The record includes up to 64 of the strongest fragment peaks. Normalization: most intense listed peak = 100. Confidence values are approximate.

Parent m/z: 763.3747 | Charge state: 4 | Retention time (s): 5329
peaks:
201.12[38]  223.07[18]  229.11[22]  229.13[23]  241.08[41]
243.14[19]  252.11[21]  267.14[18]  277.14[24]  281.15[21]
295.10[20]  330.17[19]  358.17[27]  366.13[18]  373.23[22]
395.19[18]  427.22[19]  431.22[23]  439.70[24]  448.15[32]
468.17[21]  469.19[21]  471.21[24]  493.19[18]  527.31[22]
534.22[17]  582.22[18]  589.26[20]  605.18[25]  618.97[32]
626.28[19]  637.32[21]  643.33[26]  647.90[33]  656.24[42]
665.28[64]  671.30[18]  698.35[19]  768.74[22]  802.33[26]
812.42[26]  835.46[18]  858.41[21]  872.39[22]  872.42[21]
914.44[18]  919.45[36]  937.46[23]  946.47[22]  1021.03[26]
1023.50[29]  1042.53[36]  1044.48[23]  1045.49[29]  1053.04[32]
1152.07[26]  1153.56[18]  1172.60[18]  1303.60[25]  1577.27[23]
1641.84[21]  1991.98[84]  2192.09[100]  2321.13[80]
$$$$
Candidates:
#1 DLEMQIESLTEELAYLKKNHEEEMK (0.90)
Molecular formula: C131H212N32O47S2; Calculated mass: 3049.4624 Da; Precursor error: +2.4 ppm; Matched intensity: 33%; Bonds covered: 8 of 24; Stretches of unproven order: D1-I6, T10-Y15, L16-K17, K18-N19, E21-K25
Fragment matches: {"a(2)": 201.12, "a(3)": 330.17, "y(10)(2+)": 643.33, "y(5)": 665.28, "y(6)": 802.33, "y(15)-NH3(2+)": 937.46, "y(8)": 1044.48, "y(8)+i": 1045.49, "y(17)(2+)": 1053.04, "y(19)-H2O(2+)": 1152.07, "y(16)": 1991.98, "y(18)": 2192.09, "y(19)": 2321.13}

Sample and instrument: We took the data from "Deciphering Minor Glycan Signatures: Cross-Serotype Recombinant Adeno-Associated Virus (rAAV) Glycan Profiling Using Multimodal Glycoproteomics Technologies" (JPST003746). The digesting enzyme was Asp-N. The spectra were recorded on timsTOF fleX MALDI-2.